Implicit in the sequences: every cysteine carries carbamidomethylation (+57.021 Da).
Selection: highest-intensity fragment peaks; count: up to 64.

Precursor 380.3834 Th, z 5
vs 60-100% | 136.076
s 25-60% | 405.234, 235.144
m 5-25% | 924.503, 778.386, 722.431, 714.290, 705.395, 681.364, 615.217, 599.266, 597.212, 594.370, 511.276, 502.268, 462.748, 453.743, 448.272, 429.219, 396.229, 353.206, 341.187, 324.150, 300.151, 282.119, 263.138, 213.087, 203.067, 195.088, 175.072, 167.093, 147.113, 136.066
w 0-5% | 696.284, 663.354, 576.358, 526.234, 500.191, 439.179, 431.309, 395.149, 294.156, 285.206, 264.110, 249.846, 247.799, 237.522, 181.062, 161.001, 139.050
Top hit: YVGHSMSDPDSQYRKK 99%
PTMs: none; Elemental formula: C81H124N24O27S; Theoretical neutral mass: 1896.8788 Da; Precursor error: +0.9 ppm; Matched intensity: 73%; Observed mass: 1896.881 Da; Residues the ladder does not order: Y1-V2, G3-D8, R14-K15
Ion assignments: {"imm(Y)": 136.076, "y1": 147.113, "int GH-28": 167.093, "int SD-28": 175.072, "int GH": 195.088, "int SD": 203.067, "int DP": 213.087, "a2": 235.144, "b2": 263.138, "int GHS-18": 264.110, "int GHS": 282.119, "int VGH": 294.156, "y8^3": 341.187, "y5-17^2": 353.206, "y6-18^2": 396.229, "y6^2": 405.234, "y3": 431.309, "b8^2": 439.179, "y7-18^2": 453.743, "y7^2": 462.748, "y8-18^2": 502.268, "y8^2": 511.276, "b5-18": 526.234, "y4-18": 576.358, "y4": 594.370, "y5": 722.431}

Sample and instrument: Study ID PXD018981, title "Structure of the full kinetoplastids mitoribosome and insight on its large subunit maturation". The study's record names Leishmania tarentolae and Trypanosoma cruzi cruzi. Proteolysis: trypsin. The measurements were made on Q Exactive.